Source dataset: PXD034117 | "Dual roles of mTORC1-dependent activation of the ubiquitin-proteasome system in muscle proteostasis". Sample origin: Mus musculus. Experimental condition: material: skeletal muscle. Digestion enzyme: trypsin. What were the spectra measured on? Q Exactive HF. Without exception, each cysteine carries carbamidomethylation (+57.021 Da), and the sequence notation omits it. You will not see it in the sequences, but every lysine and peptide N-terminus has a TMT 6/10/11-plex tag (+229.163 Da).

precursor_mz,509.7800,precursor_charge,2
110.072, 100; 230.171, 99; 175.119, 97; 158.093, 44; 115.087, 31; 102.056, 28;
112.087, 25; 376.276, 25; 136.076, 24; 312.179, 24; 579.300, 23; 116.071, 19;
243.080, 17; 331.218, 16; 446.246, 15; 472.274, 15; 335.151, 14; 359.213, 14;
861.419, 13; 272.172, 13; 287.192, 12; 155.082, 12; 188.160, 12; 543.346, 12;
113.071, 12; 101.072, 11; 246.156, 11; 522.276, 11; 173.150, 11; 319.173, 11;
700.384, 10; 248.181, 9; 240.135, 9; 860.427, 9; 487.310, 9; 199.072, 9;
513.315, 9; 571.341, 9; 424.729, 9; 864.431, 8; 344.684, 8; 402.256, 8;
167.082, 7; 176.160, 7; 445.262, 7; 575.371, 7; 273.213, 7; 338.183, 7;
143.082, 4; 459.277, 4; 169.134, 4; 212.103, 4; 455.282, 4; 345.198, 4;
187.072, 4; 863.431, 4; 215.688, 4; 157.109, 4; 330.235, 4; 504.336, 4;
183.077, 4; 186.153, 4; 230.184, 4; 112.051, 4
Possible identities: {"GAGGVESGR": "98%"}
PTMs: only the fixed ones
Formula: C38[13C]4H72N13[15N]O15
Calculated monoisotopic mass: 1017.5406 Da
Mass error: +4.7 ppm
Matched intensity: 38%
Bonds covered: 5 of 8
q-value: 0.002
Protein match: Microspherule protein 1 (Mcrs1, Q99L90)
Residues: 75-83
Species: Mus musculus
Measured neutral mass: 1017.545 Da
Fragment matches: 175.119 y(1); 319.173 y(3); 287.192 b(1); 472.274 b(4); 571.341 b(5); 700.384 b(6); 157.109 y(1)-H2O; 158.093 y(1)-NH3; 330.235 a(2); 543.346 a(5); 102.056 immonium E; 112.087 immonium R-NH3; 230.171 whole tag